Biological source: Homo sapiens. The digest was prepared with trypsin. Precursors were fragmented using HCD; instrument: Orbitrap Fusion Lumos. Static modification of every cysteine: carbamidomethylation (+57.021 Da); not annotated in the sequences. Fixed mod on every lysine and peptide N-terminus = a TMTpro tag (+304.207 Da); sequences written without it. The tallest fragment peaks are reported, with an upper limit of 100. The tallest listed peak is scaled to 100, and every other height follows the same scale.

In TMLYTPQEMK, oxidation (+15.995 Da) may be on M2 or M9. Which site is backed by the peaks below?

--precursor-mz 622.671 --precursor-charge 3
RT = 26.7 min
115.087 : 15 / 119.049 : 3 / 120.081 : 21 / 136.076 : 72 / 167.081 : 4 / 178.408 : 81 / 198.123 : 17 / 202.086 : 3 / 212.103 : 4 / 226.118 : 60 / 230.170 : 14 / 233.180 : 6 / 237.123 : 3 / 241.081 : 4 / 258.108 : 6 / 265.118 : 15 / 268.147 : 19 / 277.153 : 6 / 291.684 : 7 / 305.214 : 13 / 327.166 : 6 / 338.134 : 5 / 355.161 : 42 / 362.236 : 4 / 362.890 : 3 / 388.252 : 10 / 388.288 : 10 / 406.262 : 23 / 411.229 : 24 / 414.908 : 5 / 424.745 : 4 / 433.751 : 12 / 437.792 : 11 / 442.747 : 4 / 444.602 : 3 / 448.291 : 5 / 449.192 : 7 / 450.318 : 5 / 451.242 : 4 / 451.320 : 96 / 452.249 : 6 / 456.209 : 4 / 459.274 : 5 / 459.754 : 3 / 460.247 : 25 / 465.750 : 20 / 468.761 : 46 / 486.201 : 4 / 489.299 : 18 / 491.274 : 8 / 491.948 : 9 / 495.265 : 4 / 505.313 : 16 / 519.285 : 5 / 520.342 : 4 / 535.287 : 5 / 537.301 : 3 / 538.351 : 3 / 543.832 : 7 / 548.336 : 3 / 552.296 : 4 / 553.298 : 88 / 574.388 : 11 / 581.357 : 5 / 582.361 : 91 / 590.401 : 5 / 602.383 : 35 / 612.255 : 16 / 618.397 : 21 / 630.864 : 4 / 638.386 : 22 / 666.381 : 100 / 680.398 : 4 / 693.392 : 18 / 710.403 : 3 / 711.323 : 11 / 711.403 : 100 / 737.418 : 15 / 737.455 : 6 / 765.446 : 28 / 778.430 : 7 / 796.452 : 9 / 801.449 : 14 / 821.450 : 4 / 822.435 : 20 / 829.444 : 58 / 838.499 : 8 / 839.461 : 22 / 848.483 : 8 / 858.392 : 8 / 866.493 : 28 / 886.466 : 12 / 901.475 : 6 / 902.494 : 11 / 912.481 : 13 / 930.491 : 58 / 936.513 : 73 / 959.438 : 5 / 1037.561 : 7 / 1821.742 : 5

The observation of y2 at 582.361, b3 at 666.381 and y3 at 711.403 is consistent with M2 and inconsistent with M9. The peptide is TM[+15.9949]LYTPQEMK, with the modification on M2.

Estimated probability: 99%
Identified fragments: 136.076 immonium Y | 198.123 internal PQ-CO | 226.118 internal PQ | 237.123 internal YT-CO | 258.108 internal QE | 265.118 internal YT | 277.153 internal LY | 291.684 y2²⁺ | 305.214 cleaved tag | 327.166 internal TPQ | 355.161 internal PQE | 406.262 b1 | 411.229 y4-H2O²⁺ | 451.320 y1 | 456.209 internal TPQE | 459.754 y5-H2O²⁺ | 460.247 y5-NH3²⁺ | 468.761 y5²⁺ | 486.201 internal PQEM | 489.299 b2-CH4SO | 519.285 y6²⁺ | 535.287 b2-H2O | 553.298 b2 | 582.361 y2 | 602.383 b3-CH4SO | 638.386 a3 | 666.381 b3 | 693.392 y3-H2O | 711.403 y3 | 765.446 b4-CH4SO | 801.449 a4 | 821.450 y4-H2O | 822.435 y4-NH3 | 829.444 b4 | 839.461 y4 | 866.493 b5-CH4SO | 902.494 a5 | 912.481 b5-H2O | 930.491 b5 | 936.513 y5 | 1037.561 y6